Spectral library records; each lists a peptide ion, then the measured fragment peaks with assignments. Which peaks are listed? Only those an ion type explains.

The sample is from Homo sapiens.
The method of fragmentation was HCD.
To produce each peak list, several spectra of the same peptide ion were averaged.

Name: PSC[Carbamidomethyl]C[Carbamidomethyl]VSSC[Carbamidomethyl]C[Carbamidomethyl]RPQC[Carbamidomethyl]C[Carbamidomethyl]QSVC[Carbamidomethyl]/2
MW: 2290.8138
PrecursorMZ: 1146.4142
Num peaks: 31
133.043 38 immonium C(cam)
157.097 18 a2+
179.049 80 y1+
185.092 18 b2+
278.117 35 y2+
289.097 21 int. QC[Carbamidomethyl]
321.069 39 int. C[Carbamidomethyl]C[Carbamidomethyl]
327.112 78 b3-H2O+
345.123 69 b3+
420.138 22 int. C[Carbamidomethyl]C[Carbamidomethyl]V
449.128 19 int. QC[Carbamidomethyl]C[Carbamidomethyl]
475.198 18 y4-H2O+
477.159 33 a4+
505.154 100 b4+
507.172 22 int. SC[Carbamidomethyl]C[Carbamidomethyl]V
576.229 42 a5+
604.223 70 b5+
674.242 18 int. PQC[Carbamidomethyl]C[Carbamidomethyl]Q
691.254 32 b6+
900.313 21 b14++
964.345 58 b15++
998.855 59 b16-H2O++
1007.860 55 b16++
1038.380 30 y8+
1048.391 37 b17-H2O++
1057.394 37 b17++
1194.482 18 y9+
1254.451 64 b10+
1514.544 16 y11+
1601.575 17 y12+
1688.608 25 y13+
Confidence: firm, 99%

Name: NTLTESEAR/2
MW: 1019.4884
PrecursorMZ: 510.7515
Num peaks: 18
175.120 13 y1+
187.145 14 int. TL-CO
188.104 28 a2+
198.088 10 b2-H2O+
215.140 5 int. TL
216.099 28 b2+
246.157 15 y2+
311.173 10 b3-H2O+
329.183 5 b3+
444.727 4 y8-H2O++
462.232 23 y4+
501.750 4 parent-H2O++
573.265 4 y5-H2O+
591.277 27 y5+
674.313 5 y6-H2O+
692.324 100 y6+
805.409 63 y7+
906.458 4 y8+
Confidence: firm, 99%

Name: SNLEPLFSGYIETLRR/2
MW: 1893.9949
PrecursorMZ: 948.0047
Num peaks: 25
175.119 24 y1+
183.150 6 int. PL-CO
202.083 37 b2+
211.144 6 int. PL
243.134 7 int. LE
315.167 27 b3+
444.209 11 b4+
545.353 12 y4+
621.335 5 y10++
657.371 3 y5-NH3+
717.893 13 y12-NH3++
726.405 100 y12++
781.920 4 y13-H2O++
790.928 6 y13++
847.467 8 y14++
939.001 13 parent-H2O++
939.500 27 parent-NH3++
990.534 6 y8-NH3+
1007.568 4 y8+
1077.569 8 y9-NH3+
1094.598 5 y9+
1224.636 5 y10-NH3+
1241.657 4 y10+
1434.776 14 y12-NH3+
1451.806 11 y12+
Confidence: firm, 99%